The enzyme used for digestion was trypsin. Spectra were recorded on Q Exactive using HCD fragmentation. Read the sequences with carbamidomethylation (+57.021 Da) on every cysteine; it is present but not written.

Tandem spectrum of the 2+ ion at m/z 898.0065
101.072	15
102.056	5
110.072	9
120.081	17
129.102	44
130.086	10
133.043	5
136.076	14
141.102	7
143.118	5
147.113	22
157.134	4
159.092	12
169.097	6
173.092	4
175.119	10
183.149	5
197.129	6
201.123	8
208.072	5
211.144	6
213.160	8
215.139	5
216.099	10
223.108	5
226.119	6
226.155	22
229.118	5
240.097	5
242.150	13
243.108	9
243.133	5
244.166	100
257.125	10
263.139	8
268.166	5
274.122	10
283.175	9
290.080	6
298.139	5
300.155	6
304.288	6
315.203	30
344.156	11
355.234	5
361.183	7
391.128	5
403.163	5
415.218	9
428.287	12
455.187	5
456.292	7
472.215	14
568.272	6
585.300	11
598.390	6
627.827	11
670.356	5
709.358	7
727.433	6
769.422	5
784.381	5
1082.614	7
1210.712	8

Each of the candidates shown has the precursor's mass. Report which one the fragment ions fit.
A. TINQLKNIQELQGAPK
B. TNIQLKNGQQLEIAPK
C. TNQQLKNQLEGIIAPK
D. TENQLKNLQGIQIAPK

C, peptide TNQQLKNQLEGIIAPK. How many b and y ions does each candidate match? 4 for A, 5 for B, 13 for C and 4 for D.

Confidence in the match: confident
Fragment assignments: imm(Q) 101.072; imm(E) 102.056; y1-18 129.102; y1-17 130.086; internal AP-28 141.102; y1 147.113; internal AP 169.097; internal LE-28 215.139; b2 216.099; y2-18 226.155; internal QL 242.150; internal NQ 243.108; internal LE 243.133; y2 244.166; internal QQ 257.125; internal LEG 300.155; y3 315.203; b3 344.156; internal GIIA 355.234; y4 428.287; b4-17 455.187; b4 472.215; b5-17 568.272; b5 585.300; y6 598.390; b11(2+) 627.827; y7 727.433; y10 1082.614; y11 1210.712